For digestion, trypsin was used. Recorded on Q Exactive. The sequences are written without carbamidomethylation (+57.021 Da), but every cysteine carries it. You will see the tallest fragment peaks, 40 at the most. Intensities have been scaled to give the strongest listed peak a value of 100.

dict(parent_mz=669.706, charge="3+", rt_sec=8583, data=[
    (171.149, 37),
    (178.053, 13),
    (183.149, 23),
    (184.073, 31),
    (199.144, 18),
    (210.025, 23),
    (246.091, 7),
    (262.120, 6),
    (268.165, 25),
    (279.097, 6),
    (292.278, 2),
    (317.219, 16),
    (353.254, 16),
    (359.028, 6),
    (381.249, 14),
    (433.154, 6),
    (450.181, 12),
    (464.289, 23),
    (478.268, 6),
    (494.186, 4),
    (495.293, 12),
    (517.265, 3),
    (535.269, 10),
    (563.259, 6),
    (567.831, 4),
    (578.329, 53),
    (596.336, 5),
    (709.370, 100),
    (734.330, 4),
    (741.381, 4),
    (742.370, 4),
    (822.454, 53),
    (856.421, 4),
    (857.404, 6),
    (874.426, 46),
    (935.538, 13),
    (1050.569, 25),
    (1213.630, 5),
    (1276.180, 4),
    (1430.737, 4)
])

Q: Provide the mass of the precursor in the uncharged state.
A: Result 2006.096 Da; calc: (m/z − 1.00728) × 3.

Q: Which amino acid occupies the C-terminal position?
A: K, lysine.

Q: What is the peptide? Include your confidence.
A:
1. VVPLGLNTYDLIMNFGIK | near certain

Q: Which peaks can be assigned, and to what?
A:
- y3, 317.22
- y4, 464.29
- y5, 578.33
- y6, 709.37
- y7, 822.45
- y8, 935.54
- y9, 1050.57
- y10, 1213.63
- b2, 199.14
- a2, 171.15
- int MN, 246.09
- int NF, 262.12
- int PLG, 268.17
- int YD, 279.10
- int PLGL, 381.25
- int MNFG, 450.18
- int NTYD, 494.19
- int PLGLN, 495.29
- int PLGLNT, 596.34